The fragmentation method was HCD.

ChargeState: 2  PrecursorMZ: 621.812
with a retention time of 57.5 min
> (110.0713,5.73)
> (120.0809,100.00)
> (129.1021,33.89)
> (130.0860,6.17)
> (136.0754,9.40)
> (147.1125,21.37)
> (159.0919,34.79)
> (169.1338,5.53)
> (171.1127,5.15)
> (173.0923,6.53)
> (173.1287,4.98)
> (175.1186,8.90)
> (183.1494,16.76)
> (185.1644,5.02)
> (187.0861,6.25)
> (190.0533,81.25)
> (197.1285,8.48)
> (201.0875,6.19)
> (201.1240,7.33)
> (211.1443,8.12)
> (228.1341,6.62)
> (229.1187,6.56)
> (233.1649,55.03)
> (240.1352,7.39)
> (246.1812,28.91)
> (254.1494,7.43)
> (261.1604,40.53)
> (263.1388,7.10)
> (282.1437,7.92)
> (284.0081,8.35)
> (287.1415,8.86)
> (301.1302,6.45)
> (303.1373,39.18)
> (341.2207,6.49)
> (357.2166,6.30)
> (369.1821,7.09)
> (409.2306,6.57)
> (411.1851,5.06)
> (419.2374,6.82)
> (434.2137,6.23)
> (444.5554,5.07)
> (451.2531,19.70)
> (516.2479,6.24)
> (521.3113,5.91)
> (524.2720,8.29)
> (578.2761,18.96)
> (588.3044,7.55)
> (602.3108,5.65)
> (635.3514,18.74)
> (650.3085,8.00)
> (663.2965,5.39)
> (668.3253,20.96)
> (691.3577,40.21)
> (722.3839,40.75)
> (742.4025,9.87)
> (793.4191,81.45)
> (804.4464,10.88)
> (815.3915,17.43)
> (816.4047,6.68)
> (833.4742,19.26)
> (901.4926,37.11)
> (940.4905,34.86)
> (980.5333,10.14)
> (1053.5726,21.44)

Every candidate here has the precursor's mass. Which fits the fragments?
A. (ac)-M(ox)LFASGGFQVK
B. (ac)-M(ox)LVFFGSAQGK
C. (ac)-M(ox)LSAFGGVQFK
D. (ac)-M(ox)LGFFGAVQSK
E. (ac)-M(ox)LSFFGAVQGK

A fits best.

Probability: 99%
Labelled peaks:
120.0809,Imm-F
129.1021,y1-H2O+
130.0860,y1-NH3+
147.1125,y1+
190.0533,b1+
228.1341,internal QV
233.1649,internal LF-CO
246.1812,y2+
261.1604,internal LF
303.1373,b2+
357.2166,y3-NH3+
521.3113,y4+
635.3514,y6+
722.3839,y7+
793.4191,y8+
940.4905,y9+
1053.5726,y10+